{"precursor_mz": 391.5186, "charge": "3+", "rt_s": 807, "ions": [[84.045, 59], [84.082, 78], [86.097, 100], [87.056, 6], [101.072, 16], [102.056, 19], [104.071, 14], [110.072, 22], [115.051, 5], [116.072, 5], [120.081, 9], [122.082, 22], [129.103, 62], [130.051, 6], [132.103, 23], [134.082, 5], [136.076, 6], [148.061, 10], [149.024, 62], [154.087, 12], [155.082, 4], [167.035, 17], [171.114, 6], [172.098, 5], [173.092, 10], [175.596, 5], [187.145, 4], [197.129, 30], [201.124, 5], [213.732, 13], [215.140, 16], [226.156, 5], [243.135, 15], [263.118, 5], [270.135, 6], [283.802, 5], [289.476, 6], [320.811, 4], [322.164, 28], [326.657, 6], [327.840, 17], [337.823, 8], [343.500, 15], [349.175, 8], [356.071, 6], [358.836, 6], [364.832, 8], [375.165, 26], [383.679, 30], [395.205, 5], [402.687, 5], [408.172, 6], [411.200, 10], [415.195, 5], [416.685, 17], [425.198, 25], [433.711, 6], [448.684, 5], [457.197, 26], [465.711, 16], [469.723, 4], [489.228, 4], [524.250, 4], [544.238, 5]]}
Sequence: KEHEQNM(+15.99)QL 99%
Formula: C47H77N15O18S
Calculated mass: 1171.5292 Da
Error: +4.1 ppm
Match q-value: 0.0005
Protein match: Kinesin-like protein KIF7 (KIF7, Q2M1P5)
Species: Homo sapiens
Neutral mass: 1171.534 Da
Stretches of unproven order: K1-H3
Peak assignments:
imm. E-H2O: 84.045
imm. K-NH3: 84.082
imm. L/I: 86.097
imm. N: 87.056
imm. Q: 101.072
imm. E: 102.056
imm. H: 110.072
y1: 132.103
y2-NH3: 243.135
b5++: 326.657
b6-NH3++: 375.165
b6++: 383.679
b3: 395.205
b7-NH3++: 448.684
b7++: 457.197
b4: 524.250

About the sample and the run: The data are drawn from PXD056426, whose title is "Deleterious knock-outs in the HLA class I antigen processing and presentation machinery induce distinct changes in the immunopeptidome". Sample species: Homo sapiens. Experimental condition: strain: HAP1; material: cultured cells; extract: HLA class I immunopeptides (W6/32 immunoprecipitation). Note that the peptides were measured with no protease digestion. Acquired on Q Exactive HF with HCD.